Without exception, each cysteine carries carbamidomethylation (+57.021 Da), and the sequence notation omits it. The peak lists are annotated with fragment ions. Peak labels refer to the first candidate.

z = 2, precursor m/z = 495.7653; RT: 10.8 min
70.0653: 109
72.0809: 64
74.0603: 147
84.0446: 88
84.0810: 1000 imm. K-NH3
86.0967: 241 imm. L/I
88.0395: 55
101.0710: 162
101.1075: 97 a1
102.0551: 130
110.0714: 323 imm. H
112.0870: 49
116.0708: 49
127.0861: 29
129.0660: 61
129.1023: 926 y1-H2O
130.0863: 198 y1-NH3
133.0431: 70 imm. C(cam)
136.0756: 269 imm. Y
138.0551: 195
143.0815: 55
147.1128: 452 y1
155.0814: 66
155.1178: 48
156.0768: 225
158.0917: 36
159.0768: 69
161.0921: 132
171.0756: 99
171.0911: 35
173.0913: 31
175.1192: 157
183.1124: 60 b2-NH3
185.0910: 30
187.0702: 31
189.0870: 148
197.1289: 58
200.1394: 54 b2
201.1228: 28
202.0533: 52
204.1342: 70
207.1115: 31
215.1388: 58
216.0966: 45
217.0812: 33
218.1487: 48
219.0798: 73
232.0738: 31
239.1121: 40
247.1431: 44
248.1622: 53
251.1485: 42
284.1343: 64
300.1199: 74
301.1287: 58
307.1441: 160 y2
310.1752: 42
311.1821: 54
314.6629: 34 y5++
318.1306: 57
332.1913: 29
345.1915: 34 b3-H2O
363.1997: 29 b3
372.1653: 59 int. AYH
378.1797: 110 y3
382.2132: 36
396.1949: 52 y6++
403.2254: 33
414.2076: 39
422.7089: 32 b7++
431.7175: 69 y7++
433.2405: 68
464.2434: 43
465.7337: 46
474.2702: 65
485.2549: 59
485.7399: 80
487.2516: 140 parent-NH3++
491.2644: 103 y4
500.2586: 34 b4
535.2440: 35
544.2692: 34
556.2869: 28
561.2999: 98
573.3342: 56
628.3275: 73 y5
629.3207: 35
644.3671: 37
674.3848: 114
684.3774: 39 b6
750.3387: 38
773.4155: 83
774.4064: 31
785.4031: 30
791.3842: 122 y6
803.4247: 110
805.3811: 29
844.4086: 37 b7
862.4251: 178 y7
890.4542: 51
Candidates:
1) KAYHLACK	near certain
Chemical formula: C44H71N13O11S; Mass error: +4.4 ppm; Intensity explained: 52%; Protein: Protein kinase C and casein kinase substrate in neurons protein 1 (Pacsin1, Q61644); Location: 155-162; Organism: Mus musculus; Neutral mass: 989.516 Da; Residues the ladder does not order: none

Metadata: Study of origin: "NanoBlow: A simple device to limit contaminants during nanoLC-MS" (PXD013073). Sampled organism(s): Mus musculus. The study tests a simple gas-curtain device (NanoBlow) that keeps contaminant ions out of the mass spectrometer inlet during nanoLC-MS. A mouse brain tryptic digest was injected repeatedly at two peptide loads to follow contaminant build-up and peptide identifications over many injections. Whole mouse brain lysed in SDC, reduced/alkylated, trypsin digested, HLB-SPE cleanup; Easy-nLC 1000 with 7 cm C18-AQ column, 12 or 120 min gradients, Q Exactive positive mode, top-15 DDA HCD. Conditions of this sample: material: brain tryptic digest; dose: 100 ng peptide injected. Enzymatic digestion was performed using trypsin. Spectra were recorded on Q Exactive using HCD fragmentation.